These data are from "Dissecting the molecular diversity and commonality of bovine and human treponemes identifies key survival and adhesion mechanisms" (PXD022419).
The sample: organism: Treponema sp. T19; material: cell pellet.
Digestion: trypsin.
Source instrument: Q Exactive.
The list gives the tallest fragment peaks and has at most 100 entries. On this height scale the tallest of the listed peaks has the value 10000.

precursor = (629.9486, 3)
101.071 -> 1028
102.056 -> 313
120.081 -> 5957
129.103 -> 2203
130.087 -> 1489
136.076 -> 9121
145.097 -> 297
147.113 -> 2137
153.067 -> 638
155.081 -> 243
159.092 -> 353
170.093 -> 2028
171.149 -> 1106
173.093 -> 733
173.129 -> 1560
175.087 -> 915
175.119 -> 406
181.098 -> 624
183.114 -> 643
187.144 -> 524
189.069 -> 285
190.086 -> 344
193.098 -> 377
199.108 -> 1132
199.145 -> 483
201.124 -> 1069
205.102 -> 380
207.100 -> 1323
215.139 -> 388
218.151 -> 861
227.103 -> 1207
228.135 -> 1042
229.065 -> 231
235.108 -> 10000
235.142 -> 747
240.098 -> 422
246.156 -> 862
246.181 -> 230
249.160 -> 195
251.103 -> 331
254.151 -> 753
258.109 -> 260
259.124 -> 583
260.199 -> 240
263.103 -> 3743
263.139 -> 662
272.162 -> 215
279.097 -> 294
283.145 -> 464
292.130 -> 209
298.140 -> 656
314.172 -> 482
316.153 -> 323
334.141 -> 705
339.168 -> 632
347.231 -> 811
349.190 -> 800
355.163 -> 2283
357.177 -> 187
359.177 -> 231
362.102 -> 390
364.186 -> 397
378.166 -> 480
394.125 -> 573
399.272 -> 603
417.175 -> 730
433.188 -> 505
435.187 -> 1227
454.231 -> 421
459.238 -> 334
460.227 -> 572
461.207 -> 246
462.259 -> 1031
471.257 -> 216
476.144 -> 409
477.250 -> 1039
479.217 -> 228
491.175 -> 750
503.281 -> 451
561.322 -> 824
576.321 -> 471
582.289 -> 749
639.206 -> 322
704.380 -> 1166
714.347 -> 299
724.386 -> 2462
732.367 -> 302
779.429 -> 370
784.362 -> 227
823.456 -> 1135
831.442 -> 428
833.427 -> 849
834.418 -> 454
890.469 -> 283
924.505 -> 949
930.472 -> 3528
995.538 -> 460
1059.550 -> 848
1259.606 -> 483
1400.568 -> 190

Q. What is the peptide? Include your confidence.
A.
* NMDDYFATPEQVQMAK	secure

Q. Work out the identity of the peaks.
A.
Imm-Y 136.076
Imm-F 120.081
y8 930.472
internal PEQ 355.163
y1-H2O 129.103
y1 147.113
y1-NH3 130.087
y6 704.380
y2-NH3 201.124
y4 477.250
Imm-Q 101.071
y2 218.151
y7 833.427
y3 349.190
internal PEQVQ 582.289
internal EQV-H2O 339.168
internal DDY 394.125
y4-NH3 460.227
y5 576.321
internal PEQV 454.231
b4 476.144
internal MDD 362.102
y4-H2O 459.238
b5 639.206
Imm-E 102.056
b2-NH3 229.065
internal VQM 359.177
internal EQV 357.177

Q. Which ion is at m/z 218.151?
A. m/z 218.151 is assigned as y2, that is, the last 2 residues (AK), charge 1+.

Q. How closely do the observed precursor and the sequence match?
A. Calculation gives m/z 629.9466, hence an error of +3.2 ppm.